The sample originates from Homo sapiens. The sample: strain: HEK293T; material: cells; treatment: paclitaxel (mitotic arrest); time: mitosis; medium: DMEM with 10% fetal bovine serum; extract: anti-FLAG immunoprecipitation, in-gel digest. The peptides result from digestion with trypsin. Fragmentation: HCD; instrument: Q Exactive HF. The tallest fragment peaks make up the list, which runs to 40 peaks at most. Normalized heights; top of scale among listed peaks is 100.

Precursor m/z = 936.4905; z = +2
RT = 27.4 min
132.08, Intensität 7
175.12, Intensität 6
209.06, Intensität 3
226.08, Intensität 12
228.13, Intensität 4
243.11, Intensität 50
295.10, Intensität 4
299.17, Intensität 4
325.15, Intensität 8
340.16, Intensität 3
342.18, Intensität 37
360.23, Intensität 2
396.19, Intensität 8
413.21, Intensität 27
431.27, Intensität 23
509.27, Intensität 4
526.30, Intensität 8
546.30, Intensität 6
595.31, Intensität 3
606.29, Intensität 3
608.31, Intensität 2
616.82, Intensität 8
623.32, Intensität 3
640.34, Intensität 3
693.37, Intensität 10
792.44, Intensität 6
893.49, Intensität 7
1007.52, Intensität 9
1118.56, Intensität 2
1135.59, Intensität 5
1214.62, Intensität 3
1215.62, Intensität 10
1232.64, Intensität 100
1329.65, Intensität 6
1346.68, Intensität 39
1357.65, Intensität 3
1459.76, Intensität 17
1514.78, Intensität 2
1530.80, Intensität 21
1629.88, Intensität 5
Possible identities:
1. NQVALNPQNTVFDAK(+57.02)R	0.90
Calculated monoisotopic mass: 1870.9650 Da
Intensity explained: 95%
Bond coverage: 14 of 15
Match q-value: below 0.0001
Precursor neutral mass: 1870.966 Da
Residues whose order the peaks leave open: N1-Q2
Explained peaks:
1232.64	y10
243.11	b2
1346.68	y11
342.18	b3
413.21	b4
431.27	y3
1530.80	y13
1459.76	y12
226.08	b2-NH3
693.37	y5
1215.62	y10-NH3
1007.52	y8
396.19	b4-NH3
616.82	y10^2
325.15	b3-NH3
526.30	b5
893.49	y7
792.44	y6
546.30	y4
1329.65	y11-NH3
175.12	y1
1629.88	y14
1135.59	y9
299.17	int QVA
509.27	b5-NH3
228.13	int QV
1214.62	y10-H2O
623.32	b6-NH3
340.16	int NPQ
640.34	b6
1118.56	y9-NH3
360.23	y2
608.31	y10-NH3^2